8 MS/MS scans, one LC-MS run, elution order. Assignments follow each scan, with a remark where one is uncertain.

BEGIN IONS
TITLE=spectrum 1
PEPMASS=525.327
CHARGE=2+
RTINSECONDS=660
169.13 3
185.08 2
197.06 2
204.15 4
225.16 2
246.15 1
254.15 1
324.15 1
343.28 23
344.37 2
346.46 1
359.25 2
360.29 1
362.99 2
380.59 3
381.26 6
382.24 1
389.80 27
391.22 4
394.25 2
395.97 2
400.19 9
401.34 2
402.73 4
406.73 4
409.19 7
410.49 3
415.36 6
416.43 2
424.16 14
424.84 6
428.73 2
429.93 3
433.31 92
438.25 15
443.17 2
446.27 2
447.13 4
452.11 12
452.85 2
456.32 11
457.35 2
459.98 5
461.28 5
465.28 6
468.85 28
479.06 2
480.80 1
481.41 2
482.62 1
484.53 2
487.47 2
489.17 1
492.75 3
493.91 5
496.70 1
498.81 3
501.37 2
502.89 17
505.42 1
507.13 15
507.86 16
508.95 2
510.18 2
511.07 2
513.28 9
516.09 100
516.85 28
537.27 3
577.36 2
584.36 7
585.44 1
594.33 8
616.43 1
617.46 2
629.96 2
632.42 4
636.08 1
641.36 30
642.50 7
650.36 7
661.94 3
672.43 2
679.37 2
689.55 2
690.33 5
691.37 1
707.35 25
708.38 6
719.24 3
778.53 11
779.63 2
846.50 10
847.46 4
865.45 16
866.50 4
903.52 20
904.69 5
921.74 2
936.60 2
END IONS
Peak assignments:
185.08 b2
343.28 y3
389.80 y6^2
391.22 b4-H2O
409.19 b4
433.31 y7^2
438.25 y4-H2O
456.32 y4
457.35 y4 M+1
468.85 y8^2
516.09 precursor-H2O^2
577.36 b5-NH3
594.33 b5
641.36 y5
642.50 y5 M+1
679.37 a6
690.33 b6-NH3
691.37 b6-NH3 M+1
707.35 b6
708.38 b6 M+1
778.53 y6
779.63 y6 M+1
865.45 y7
866.50 y7 M+1
903.52 b8
904.69 b8 M+1
936.60 y8
Top candidate: LASHK[Carbamidomethyl]LPVK [more likely than not, 70%] / anything else [less likely, 30%]

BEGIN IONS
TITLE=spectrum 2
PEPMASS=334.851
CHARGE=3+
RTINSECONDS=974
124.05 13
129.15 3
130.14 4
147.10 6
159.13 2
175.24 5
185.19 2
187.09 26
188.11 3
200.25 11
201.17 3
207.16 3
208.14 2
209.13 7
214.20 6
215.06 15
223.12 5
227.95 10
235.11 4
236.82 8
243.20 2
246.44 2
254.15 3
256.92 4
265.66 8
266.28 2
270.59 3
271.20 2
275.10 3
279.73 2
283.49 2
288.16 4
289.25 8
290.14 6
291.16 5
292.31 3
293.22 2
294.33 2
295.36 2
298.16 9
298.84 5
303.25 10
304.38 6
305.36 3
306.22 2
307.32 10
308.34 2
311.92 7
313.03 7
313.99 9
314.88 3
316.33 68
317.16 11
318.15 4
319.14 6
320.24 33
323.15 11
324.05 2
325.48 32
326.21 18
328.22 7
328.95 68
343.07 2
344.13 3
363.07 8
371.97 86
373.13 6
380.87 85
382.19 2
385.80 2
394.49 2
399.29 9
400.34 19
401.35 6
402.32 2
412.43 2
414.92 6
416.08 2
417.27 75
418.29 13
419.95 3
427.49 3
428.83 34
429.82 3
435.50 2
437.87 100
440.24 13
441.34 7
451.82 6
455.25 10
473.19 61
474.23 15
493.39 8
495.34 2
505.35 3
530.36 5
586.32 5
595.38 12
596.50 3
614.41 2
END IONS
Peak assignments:
147.10 y1
303.25 y2
307.32 y5^2
328.95 precursor-H2O^3
371.97 y6^2
399.29 y3-H2O
400.34 y3-NH3
401.35 y3-NH3 M+1
417.27 y3
418.29 y3 M+1
455.25 b4-H2O
473.19 b4
474.23 b4 M+1
530.36 y4
586.32 b5
Top candidate: M[Oxidation]LET[Dehydrated]LNRK [about even, 55%] / M[Oxidation]LE[Dehydrated]TLNRK [less likely, 15%] / anything else [less likely, 30%]
Same sequence; the site is what is uncertain.

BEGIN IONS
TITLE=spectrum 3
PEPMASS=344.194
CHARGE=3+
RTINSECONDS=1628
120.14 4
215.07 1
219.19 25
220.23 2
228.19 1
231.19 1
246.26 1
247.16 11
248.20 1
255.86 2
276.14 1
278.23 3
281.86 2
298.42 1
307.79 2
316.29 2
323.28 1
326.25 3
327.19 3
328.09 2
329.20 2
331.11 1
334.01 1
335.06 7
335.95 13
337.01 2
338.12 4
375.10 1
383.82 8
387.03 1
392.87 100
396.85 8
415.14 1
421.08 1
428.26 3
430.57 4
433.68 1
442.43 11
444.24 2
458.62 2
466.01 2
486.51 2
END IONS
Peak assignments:
219.19 a2
247.16 b2
307.79 y5^2
335.95 y6^2
392.87 y7^2
428.26 y3
442.43 y8^2
Top candidate: FVLGSVSH[Carbamidomethyl]K [more likely than not, 70%] / anything else [less likely, 30%]

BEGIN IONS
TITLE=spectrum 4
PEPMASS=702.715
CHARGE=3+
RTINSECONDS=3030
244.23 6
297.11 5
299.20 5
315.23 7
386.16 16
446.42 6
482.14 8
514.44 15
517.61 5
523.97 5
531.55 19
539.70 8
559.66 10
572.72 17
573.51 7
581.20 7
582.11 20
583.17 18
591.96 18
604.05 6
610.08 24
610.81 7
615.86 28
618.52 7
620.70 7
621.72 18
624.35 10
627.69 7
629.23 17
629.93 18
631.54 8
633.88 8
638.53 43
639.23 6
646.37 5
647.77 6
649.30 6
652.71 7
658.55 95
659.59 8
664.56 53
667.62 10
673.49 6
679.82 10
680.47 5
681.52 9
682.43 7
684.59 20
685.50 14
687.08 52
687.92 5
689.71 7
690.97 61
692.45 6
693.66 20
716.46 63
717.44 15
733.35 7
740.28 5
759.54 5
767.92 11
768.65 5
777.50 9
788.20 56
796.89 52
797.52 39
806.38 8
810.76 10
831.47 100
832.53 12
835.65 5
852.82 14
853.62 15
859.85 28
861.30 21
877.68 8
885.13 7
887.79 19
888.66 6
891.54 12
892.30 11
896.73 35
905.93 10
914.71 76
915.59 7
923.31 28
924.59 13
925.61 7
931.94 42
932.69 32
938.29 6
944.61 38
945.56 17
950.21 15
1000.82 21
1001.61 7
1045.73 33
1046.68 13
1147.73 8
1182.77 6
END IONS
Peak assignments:
244.23 b2
315.23 b3
386.16 b4
514.44 b5
531.55 b10^2 or b16^3
582.11 b11^2
591.96 y12^2
638.53 b12^2
664.56 y20^3
687.08 b13-H2O^2
716.46 y8
717.44 y8 M+1
767.92 b15^2
796.89 y16^2 or b16^2
831.47 y9
832.53 y9 M+1
853.62 b8
861.30 y17^2
896.73 y18^2
924.59 b9
925.61 b9 M+1
931.94 y19^2
938.29 b19^2
944.61 y10
945.56 y10 M+1
1045.73 y11
1046.68 y11 M+1
1182.77 y12
Top candidate: DKAAKPELAHTLN[Deamidated]GSGLAVGR [almost certain, 98%]
Share of listed intensity explained: 42%

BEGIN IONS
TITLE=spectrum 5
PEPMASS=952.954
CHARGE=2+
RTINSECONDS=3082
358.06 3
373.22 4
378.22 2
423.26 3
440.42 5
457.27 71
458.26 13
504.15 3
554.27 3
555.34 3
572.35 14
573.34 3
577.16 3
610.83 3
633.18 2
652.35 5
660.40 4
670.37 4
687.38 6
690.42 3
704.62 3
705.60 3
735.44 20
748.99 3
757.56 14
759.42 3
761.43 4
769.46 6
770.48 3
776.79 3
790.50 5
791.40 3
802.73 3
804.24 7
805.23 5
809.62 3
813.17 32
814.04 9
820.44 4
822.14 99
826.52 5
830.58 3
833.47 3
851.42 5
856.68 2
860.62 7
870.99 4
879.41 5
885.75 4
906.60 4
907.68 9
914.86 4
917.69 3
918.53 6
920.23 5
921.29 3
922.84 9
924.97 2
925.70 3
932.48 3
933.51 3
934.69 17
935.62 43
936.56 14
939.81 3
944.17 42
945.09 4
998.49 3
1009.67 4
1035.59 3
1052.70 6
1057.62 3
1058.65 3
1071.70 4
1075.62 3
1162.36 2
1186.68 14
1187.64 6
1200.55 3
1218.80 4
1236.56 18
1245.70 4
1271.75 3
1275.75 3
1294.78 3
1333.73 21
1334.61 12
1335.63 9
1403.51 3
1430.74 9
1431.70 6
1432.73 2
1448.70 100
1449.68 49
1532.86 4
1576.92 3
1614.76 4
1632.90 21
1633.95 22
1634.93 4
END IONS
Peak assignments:
358.06 b3
373.22 y3
457.27 b4
458.26 b4 M+1
652.35 b6-NH3
660.40 y6
759.42 y7
944.17 precursor-H2O^2
1236.56 y11
1245.70 b11
1430.74 y13-H2O
1448.70 y13
1449.68 y13 M+1
1532.86 b14
Top candidate: [Carbamidomethyl]-GNEVIVSM[Oxidation]NEVEGTPEK [less likely, 30%] / anything else [more likely than not, 70%]

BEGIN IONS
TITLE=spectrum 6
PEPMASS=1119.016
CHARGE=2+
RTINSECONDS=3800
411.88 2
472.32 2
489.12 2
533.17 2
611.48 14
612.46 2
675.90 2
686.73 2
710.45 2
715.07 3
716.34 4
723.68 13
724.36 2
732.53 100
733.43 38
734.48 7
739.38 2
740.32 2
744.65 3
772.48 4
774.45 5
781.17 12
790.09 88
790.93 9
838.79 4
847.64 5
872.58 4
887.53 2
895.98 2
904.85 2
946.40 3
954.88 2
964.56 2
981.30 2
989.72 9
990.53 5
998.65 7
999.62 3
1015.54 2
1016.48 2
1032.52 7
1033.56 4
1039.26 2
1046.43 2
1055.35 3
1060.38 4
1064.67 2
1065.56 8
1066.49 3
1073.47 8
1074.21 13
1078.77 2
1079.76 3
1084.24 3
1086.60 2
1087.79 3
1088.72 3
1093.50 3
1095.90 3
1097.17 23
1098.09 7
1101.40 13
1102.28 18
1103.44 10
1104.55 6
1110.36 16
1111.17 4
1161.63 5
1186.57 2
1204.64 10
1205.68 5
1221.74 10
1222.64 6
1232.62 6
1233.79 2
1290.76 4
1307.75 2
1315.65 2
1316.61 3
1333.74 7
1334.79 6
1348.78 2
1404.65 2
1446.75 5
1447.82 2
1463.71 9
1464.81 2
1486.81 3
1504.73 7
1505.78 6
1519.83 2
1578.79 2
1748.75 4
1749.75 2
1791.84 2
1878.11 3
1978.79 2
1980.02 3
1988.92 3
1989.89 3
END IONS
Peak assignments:
472.32 y4-NH3
489.12 y4
611.48 y10^2
716.34 y6-NH3
723.68 y12-H2O^2
732.53 y12^2
774.45 b7
781.17 y13-H2O^2
790.09 y13^2
872.58 y7-NH3
887.53 b8
989.72 y17-H2O^2
1016.48 b9
1032.52 y8-NH3
1033.56 y8-NH3 M+1
1110.36 precursor-H2O^2
1204.64 y10-NH3
1205.68 y10-NH3 M+1
1221.74 y10
1222.64 y10 M+1
1333.74 y11-NH3
1334.79 y11-NH3 M+1
1446.75 y12-NH3
1447.82 y12-NH3 M+1
1463.71 y12
1464.81 y12 M+1
1486.81 b13-H2O
1504.73 b13
1505.78 b13 M+1
1578.79 y13
1748.75 b15
1749.75 b15 M+1
1988.92 b17-NH3
1989.89 b17-NH3 M+1
Top candidate: [Carbamidomethyl]-ALSTNDDIETAC[Carbamidomethyl]RPFQEGR [highly likely, 85%] / anything else [less likely, 15%]
Share of listed intensity explained: 55%

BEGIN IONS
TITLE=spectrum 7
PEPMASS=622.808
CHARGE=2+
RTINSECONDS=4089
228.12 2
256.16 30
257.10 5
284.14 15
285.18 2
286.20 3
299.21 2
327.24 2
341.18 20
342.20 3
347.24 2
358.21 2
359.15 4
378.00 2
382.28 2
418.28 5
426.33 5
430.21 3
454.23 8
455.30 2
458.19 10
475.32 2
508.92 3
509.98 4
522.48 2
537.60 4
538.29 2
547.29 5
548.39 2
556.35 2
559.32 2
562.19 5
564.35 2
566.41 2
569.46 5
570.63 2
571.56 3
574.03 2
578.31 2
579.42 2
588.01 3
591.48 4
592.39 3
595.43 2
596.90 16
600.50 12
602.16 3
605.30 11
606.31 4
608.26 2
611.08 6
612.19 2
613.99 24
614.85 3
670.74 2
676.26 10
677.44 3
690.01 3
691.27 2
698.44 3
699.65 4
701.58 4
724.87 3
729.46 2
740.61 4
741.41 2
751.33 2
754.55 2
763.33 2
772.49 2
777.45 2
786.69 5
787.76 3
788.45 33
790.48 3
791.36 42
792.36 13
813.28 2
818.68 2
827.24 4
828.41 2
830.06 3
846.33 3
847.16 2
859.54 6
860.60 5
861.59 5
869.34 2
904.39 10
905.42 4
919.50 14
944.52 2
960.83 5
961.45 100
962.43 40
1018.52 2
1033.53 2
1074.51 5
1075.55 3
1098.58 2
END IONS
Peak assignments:
256.16 a2
284.14 b2
286.20 y2-H2O
341.18 b3
418.28 y3
426.33 a4
454.23 b4
455.30 b4 M+1
547.29 y4
548.39 y4 M+1
569.46 b5
570.63 b5 M+1
613.99 precursor-H2O^2
676.26 y5
677.44 y5 M+1
698.44 b6
791.36 y6
792.36 y6 M+1
904.39 y7
905.42 y7 M+1
961.45 y8
962.43 y8 M+1
1074.51 y9
1075.55 y9 M+1
Top candidate: [Carbamidomethyl]-ILGIDEENER [highly likely, 85%] / anything else [less likely, 15%]
Share of listed intensity explained: 55%

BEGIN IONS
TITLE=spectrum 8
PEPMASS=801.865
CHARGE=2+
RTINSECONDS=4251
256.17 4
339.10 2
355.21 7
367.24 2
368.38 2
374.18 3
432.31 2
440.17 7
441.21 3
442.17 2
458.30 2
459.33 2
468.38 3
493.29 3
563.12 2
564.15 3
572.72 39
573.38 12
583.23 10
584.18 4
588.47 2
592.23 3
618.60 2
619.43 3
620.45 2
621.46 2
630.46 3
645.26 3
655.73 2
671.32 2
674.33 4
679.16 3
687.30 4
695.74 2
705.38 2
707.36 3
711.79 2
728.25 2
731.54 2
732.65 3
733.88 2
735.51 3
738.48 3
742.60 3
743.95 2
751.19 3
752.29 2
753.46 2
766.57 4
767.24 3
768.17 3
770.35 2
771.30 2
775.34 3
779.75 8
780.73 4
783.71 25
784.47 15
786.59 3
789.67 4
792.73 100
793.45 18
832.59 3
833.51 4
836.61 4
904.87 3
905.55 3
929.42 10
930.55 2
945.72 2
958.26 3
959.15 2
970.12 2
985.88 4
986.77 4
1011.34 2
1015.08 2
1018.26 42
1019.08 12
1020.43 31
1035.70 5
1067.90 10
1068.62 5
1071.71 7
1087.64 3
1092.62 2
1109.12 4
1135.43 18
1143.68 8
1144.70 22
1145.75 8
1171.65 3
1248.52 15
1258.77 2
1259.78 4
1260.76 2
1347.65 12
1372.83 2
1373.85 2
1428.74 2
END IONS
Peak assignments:
256.17 b2
355.21 b3
432.31 y3
468.38 b4
583.23 b5
584.18 b5 M+1
592.23 y4
674.33 y11^2
707.36 y5
792.73 precursor-H2O^2
1020.43 y8
1135.43 y9
1171.65 b10
1248.52 y10
1347.65 y11
Top candidate: [Carbamidomethyl]-VVVLDPSEDC[Carbamidomethyl]PC[Carbamidomethyl]R [more likely than not, 70%] / anything else [less likely, 30%]

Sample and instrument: Sampled organism(s): Staphylococcus aureus subsp. aureus str. Newman. Experimental condition: strain: Newman; material: cells; medium: chemically defined medium without methionine; treatment: methionine addition after methionine deprivation; dose: 10 mM methionine; time: 60 min after methionine addition; method: Orbitrap Elite, label-free. Peptides were generated by digestion with trypsin. Tandem mass spectra were obtained by CID. Expect fragment mass errors of up to 0.5 m/z.